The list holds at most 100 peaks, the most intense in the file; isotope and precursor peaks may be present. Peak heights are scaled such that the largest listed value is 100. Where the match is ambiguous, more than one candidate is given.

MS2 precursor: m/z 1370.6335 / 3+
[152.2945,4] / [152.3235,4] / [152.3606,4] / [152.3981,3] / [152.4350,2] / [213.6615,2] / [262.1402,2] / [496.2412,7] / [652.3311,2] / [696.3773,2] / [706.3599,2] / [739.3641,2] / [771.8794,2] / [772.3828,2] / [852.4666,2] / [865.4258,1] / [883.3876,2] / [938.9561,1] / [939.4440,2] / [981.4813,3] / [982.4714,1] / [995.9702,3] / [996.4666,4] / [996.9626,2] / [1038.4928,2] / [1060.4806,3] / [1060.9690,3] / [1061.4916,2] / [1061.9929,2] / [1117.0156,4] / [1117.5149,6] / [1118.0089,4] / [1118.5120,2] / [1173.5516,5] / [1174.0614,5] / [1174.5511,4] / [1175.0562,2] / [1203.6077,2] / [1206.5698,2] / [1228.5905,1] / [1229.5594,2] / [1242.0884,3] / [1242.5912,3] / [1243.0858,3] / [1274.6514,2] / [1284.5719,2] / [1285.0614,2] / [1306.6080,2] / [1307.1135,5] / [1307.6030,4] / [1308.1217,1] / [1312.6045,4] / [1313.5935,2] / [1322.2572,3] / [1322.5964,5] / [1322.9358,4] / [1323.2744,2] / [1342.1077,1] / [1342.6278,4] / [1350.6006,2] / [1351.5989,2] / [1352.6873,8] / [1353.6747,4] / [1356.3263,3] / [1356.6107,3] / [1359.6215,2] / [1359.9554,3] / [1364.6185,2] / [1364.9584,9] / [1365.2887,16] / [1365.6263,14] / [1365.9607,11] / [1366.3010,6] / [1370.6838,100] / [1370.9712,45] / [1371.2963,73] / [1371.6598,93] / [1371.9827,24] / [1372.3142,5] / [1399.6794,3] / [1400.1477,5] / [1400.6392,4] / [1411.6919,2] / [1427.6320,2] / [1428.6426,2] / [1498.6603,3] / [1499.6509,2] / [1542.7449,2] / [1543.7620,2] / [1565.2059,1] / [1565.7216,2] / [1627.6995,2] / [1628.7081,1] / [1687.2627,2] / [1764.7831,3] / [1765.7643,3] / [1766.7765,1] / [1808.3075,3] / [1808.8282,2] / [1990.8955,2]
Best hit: TGTLTQNRMTVAHMWFDNQIHEADTTENQSGVSFDK (almost certain, 99%)
Modifications: none
Formula: C174H265N51O61S2
Error: +3.5 ppm
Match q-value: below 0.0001
Source protein: Sodium/potassium-transporting ATPase subunit alpha-1 (Atp1a1, Q8VDN2)
Position in protein: 378-413
Taxon: Mus musculus
Measured neutral mass: 4108.879 Da
Marked peaks: y2 at 262.1402, y4 at 496.2412, y6 at 652.3311, b13++ at 706.3599, y7 at 739.3641, b14++ at 771.8794, b14++ isotope at 772.3828, y17++ at 939.4440, y9 at 981.4813, b17++ at 995.9702, b17++ isotope at 996.4666, b17++ 2nd isotope at 996.9626, y19++ at 1060.4806, b19++ at 1117.0156, b19++ isotope at 1117.5149, b19++ 2nd isotope at 1118.0089, b19++ 3rd isotope at 1118.5120, b20++ at 1173.5516, b20++ isotope at 1174.0614, b11 at 1203.6077, b21++ at 1242.0884, b21++ isotope at 1242.5912, b21++ 2nd isotope at 1243.0858, b12 at 1274.6514, y22++ at 1284.5719, b22++ at 1306.6080, b22++ isotope at 1307.1135, y12 at 1312.6045, b23++ at 1342.1077, prec-H2O+++ at 1364.6185, prec-NH3+++ at 1364.9584, prec-NH3+++ isotope at 1365.2887, prec-NH3+++ 2nd isotope at 1365.6263, prec-NH3+++ 3rd isotope at 1365.9607, b13 at 1411.6919, y13 at 1427.6320, y13 isotope at 1428.6426, y14 at 1498.6603, y14 isotope at 1499.6509, b14 at 1542.7449, b27++ at 1565.2059, y15 at 1627.6995, y15 isotope at 1628.7081, y16 at 1764.7831, b17 at 1990.8955

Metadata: The sample under study is from Mus musculus. Sample conditions: strain: C57BL/10J; extract: SDS lysate, MED FASP LysC and trypsin digest. The peptides result from digestion with trypsin. Acquisition details: instrument Q Exactive HF, fragmentation HCD.